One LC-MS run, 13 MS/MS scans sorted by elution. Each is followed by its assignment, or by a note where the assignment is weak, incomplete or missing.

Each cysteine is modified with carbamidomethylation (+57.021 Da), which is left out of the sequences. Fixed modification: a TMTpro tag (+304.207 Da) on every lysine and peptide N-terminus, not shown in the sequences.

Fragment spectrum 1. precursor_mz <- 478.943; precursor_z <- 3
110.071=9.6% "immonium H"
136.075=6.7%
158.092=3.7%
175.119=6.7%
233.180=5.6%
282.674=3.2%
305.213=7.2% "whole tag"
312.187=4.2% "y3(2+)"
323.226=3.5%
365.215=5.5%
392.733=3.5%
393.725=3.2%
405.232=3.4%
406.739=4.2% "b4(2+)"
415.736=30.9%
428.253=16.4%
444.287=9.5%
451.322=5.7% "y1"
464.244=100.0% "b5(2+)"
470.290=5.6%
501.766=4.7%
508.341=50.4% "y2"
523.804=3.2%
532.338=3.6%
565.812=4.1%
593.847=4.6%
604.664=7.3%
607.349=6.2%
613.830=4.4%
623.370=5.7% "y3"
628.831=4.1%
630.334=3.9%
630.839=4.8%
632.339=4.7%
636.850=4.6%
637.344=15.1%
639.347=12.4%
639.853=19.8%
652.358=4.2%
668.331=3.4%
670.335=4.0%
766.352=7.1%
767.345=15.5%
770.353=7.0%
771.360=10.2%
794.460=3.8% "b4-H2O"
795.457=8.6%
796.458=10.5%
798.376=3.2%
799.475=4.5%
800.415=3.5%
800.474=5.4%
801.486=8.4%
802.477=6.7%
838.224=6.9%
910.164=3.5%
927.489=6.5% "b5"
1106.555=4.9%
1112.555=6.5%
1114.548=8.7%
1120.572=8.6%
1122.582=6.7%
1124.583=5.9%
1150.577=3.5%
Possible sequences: {"QHEIDGK": 0.30}

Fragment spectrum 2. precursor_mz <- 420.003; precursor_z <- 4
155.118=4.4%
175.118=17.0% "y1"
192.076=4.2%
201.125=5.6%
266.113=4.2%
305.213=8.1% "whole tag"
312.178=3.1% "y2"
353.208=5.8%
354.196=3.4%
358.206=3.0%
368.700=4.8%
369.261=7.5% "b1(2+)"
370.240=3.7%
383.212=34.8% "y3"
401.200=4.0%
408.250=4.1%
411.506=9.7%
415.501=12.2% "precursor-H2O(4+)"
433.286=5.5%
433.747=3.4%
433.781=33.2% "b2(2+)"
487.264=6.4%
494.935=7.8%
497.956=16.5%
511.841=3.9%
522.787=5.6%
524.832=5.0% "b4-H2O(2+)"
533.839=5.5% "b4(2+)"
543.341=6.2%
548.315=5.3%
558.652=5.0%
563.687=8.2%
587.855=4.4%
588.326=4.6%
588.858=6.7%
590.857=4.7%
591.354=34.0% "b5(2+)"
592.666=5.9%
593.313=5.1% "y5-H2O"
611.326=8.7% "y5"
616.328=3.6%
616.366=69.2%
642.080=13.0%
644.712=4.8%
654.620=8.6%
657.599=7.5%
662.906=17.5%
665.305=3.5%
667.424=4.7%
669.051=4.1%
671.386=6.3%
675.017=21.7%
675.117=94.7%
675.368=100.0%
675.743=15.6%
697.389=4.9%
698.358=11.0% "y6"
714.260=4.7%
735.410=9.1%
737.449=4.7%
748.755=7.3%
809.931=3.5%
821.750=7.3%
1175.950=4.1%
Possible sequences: {"KELSDIAHR": 0.99}
Backbone bonds with an ion: 8 of 8

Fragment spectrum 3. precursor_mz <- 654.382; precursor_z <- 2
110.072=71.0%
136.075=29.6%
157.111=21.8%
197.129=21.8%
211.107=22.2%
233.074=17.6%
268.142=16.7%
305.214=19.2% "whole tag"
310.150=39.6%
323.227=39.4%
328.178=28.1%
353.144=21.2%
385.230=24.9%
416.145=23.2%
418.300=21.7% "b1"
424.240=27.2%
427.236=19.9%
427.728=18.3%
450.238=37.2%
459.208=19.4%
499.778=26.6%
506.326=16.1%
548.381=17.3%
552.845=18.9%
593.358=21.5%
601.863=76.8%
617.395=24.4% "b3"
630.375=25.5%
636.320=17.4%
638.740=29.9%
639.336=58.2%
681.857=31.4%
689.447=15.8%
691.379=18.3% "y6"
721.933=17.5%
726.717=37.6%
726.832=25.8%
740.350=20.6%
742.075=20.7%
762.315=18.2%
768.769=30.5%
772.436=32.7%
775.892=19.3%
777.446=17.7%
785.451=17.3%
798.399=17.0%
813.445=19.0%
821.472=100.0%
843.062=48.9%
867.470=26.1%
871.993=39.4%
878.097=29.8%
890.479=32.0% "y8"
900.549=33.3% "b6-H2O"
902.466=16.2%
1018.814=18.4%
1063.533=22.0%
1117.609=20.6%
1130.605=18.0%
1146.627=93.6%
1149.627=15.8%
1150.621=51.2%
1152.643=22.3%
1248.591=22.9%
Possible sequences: {"LQATSISQR": 0.85}
Backbone bonds with an ion: 2 of 8

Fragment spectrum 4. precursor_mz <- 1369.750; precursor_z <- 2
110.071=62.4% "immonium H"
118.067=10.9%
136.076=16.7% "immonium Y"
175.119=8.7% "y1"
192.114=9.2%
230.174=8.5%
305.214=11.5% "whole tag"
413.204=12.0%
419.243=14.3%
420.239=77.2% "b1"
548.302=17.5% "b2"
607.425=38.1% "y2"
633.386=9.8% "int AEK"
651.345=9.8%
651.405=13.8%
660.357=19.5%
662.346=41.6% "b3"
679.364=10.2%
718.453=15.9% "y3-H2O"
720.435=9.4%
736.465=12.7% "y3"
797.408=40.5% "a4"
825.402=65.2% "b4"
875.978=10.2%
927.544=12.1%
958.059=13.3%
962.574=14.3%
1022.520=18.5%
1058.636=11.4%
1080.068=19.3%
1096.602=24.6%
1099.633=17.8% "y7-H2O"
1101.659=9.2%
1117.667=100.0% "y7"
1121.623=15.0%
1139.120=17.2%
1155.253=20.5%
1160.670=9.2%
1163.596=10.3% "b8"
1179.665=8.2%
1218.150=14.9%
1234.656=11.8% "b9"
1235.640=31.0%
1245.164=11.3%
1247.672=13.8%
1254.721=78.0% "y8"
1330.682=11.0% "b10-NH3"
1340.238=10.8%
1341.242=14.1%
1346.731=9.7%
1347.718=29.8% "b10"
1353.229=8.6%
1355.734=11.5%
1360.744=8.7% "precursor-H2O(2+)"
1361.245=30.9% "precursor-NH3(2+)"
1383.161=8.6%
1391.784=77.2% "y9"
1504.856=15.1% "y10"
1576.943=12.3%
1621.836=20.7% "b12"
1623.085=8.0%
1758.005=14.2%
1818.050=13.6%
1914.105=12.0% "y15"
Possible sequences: {"DQNYPGAIAIHHPNVAEKR": 0.99}
Backbone bonds with an ion: 12 of 18

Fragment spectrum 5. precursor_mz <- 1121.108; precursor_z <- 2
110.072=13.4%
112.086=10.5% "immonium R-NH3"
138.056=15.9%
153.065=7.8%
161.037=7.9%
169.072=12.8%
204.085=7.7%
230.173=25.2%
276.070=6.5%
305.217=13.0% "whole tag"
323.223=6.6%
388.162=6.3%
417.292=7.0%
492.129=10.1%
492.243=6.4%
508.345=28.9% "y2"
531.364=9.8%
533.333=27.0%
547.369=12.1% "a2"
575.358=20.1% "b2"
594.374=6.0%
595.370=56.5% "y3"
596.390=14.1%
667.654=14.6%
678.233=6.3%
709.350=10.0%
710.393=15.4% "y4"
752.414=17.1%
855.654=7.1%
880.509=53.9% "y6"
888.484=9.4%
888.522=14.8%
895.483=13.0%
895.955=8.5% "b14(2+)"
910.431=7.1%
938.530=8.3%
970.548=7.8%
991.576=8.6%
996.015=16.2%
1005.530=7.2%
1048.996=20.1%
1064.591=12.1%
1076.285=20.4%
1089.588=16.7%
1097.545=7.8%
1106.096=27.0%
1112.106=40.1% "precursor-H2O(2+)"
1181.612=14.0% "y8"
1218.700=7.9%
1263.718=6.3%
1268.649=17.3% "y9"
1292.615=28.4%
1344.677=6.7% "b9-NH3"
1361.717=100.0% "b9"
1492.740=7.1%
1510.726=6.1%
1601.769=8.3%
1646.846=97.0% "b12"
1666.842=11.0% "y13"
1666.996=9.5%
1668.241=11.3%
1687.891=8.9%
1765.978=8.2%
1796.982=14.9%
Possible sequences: {"NRPTSISWDGLDSGK": 0.99}
Backbone bonds with an ion: 8 of 14

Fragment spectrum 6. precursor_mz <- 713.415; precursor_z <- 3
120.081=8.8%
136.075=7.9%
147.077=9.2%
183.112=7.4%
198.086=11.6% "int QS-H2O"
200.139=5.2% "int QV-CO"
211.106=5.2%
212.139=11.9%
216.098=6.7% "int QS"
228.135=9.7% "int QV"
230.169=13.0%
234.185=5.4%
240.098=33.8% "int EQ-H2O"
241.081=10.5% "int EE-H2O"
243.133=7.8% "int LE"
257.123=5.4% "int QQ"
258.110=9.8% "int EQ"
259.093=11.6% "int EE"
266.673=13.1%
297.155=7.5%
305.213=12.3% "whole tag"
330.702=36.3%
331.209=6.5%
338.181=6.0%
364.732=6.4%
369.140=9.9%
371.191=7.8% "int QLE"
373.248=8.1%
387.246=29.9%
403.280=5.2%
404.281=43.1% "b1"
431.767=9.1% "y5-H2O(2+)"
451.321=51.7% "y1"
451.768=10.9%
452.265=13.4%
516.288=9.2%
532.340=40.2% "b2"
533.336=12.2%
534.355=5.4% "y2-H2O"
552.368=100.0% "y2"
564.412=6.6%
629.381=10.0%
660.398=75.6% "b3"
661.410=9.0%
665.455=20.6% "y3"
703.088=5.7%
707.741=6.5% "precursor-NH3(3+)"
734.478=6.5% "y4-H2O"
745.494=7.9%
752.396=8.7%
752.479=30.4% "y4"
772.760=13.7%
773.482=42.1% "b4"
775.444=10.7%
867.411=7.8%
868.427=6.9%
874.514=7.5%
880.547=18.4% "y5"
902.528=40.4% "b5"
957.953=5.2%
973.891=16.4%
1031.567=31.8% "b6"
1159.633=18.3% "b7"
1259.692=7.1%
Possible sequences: {"VQQLEEQVQSLTK": 0.99}
Backbone bonds with an ion: 12 of 12

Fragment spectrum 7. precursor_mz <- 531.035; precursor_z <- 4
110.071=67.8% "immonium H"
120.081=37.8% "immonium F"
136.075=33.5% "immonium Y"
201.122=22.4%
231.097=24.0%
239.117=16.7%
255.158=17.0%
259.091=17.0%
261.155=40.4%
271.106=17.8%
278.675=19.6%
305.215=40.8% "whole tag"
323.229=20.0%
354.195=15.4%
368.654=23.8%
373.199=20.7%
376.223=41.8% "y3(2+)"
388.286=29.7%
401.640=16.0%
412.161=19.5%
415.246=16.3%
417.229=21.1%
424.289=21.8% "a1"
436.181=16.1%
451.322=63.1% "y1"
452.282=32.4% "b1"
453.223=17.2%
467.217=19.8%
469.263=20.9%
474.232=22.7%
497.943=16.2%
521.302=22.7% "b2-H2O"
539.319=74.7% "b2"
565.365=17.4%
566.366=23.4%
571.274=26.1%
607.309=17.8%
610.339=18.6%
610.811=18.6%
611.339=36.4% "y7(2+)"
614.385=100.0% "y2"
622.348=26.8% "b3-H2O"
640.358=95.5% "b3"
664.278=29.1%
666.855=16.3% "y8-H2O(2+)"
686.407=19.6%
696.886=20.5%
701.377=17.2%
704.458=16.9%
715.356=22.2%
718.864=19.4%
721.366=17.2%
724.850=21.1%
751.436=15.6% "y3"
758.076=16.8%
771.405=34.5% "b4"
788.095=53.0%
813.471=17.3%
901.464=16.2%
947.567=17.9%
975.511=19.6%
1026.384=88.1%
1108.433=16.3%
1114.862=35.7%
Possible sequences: {"FSTMEELVEHYK": 0.99}
Backbone bonds with an ion: 8 of 11

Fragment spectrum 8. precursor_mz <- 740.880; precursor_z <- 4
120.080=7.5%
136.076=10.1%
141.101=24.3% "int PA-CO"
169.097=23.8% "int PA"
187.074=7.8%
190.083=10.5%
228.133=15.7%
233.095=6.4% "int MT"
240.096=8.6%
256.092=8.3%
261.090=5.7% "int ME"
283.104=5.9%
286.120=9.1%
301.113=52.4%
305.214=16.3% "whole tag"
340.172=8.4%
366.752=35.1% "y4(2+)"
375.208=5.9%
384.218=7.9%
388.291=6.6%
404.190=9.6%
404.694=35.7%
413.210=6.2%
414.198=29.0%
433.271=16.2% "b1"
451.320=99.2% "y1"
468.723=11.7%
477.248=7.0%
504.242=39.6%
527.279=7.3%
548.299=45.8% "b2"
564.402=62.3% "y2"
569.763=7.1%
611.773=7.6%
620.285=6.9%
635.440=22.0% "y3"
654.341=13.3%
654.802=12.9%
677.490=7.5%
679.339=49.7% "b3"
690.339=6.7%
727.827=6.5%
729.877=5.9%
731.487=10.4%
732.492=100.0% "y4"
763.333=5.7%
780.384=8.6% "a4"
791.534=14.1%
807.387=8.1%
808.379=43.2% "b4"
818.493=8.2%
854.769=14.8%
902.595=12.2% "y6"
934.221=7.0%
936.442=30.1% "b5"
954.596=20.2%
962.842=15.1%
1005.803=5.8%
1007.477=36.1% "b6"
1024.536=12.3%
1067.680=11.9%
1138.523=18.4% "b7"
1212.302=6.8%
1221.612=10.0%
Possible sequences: {"QDMEQAMTSSEMANSLGLPALK": 0.99}
Backbone bonds with an ion: 12 of 21

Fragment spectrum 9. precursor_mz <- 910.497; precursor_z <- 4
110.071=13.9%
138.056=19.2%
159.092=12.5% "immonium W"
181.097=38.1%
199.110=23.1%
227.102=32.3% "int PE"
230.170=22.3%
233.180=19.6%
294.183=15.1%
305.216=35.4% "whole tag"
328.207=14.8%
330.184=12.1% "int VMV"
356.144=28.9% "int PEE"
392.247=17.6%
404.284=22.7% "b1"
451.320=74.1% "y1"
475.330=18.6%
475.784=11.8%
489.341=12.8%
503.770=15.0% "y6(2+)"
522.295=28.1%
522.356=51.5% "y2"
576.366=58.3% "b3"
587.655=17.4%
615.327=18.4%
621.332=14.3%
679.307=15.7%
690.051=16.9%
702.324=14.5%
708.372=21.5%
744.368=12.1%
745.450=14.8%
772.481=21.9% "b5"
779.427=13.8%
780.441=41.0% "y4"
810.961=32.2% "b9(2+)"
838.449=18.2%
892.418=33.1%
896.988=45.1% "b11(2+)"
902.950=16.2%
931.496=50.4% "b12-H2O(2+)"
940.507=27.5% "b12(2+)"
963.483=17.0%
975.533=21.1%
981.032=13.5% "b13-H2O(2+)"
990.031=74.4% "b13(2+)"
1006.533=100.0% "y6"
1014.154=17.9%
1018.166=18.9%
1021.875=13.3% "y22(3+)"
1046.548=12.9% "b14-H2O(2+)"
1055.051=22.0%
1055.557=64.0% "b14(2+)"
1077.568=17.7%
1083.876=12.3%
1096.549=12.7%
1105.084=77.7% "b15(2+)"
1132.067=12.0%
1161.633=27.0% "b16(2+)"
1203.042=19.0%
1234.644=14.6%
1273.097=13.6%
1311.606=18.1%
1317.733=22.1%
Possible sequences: {"VATPVDWKDGDSVMVLPTIPEEEAK": 0.99}
Backbone bonds with an ion: 14 of 24

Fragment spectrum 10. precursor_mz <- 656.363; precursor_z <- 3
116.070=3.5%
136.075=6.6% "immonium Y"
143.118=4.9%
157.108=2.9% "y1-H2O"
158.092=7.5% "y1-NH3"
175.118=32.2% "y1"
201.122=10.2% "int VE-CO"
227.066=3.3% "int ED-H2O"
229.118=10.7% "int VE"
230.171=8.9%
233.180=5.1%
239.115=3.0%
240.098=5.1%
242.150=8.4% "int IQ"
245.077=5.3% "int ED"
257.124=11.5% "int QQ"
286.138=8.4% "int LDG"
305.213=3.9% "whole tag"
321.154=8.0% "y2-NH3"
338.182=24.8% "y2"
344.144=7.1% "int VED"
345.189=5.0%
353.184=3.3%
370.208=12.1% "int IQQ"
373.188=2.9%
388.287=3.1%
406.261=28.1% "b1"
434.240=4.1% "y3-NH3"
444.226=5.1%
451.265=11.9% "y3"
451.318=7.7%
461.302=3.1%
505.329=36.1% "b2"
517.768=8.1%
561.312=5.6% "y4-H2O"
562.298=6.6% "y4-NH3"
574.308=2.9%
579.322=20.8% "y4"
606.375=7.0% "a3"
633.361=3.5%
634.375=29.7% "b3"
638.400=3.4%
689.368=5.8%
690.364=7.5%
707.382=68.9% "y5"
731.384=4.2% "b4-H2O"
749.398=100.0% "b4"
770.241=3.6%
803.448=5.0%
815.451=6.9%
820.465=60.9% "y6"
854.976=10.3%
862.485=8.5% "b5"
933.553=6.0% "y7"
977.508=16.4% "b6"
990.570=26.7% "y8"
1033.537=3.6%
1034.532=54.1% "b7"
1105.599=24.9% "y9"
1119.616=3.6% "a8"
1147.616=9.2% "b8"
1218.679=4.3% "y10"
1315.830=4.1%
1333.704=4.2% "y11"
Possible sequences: {"TVEDLDGLIQQIYR": 0.99}
Backbone bonds with an ion: 13 of 13

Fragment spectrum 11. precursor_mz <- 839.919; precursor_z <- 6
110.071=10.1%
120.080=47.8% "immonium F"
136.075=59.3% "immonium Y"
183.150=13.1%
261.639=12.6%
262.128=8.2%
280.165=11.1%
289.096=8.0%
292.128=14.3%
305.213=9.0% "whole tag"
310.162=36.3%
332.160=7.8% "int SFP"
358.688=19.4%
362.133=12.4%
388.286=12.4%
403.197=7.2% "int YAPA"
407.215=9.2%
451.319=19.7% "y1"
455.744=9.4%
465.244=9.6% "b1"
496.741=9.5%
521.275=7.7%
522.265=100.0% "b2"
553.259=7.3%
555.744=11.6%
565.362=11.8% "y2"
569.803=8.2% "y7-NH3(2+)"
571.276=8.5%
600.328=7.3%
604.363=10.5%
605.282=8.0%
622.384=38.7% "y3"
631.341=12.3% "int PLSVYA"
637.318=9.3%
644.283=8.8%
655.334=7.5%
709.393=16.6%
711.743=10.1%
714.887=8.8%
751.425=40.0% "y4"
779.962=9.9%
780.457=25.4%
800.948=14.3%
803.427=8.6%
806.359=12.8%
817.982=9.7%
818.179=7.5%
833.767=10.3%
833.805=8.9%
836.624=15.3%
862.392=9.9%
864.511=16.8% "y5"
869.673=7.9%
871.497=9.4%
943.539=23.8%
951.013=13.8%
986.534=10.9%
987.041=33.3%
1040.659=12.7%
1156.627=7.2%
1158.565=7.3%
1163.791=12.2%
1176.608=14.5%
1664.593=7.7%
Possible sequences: {"CGPPPPIDNGDITSFPLSVYAPASSVEYQCQNLYQLEGNK": 0.60}

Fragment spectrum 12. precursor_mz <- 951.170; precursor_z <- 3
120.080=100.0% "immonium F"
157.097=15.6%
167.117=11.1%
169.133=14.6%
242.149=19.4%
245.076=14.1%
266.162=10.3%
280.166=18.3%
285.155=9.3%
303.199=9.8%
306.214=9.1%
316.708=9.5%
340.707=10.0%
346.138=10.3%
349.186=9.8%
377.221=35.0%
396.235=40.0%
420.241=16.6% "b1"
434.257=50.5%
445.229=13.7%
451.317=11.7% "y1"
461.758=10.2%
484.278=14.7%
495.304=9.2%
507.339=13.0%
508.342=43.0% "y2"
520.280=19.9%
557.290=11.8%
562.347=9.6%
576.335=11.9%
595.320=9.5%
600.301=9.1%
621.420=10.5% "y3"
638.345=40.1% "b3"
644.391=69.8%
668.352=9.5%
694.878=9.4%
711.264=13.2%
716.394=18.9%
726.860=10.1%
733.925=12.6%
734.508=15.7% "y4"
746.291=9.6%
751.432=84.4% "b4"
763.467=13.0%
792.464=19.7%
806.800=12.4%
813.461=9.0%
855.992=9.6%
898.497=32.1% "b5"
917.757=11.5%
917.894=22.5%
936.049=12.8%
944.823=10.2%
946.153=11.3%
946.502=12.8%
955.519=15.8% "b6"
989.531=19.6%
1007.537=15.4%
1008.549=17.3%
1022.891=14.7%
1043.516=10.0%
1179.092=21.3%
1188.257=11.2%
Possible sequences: {"DFAIFGFDEDLQQEGTLLGK": 0.90}
Backbone bonds with an ion: 9 of 19

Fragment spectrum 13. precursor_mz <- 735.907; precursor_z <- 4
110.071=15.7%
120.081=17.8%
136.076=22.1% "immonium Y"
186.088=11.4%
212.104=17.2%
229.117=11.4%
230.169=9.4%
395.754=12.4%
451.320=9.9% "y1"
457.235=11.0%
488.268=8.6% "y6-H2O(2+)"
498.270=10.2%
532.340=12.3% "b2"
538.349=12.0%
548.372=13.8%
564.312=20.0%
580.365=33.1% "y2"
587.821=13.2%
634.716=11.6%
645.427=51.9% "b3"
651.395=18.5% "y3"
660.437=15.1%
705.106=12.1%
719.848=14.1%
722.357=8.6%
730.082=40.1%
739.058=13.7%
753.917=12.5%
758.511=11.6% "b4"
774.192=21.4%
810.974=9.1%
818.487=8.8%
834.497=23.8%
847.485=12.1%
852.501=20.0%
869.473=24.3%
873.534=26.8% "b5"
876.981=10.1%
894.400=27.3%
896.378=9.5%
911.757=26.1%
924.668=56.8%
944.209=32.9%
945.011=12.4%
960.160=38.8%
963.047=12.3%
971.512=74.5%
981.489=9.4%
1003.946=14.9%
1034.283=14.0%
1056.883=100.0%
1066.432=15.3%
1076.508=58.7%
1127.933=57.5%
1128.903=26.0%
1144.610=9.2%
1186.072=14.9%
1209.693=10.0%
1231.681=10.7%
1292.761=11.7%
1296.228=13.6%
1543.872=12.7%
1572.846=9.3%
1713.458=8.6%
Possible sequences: {"LNLLDLDYELAEQLDNIAEK": 0.90}
Backbone bonds with an ion: 7 of 19

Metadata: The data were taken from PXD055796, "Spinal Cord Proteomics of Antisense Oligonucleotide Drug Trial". This sample is of Homo sapiens origin. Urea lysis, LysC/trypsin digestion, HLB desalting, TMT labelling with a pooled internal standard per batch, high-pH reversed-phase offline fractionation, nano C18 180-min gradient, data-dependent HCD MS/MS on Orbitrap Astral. The protein sample was treated with trypsin for digestion. Instrument = Orbitrap Astral; fragmentation = HCD.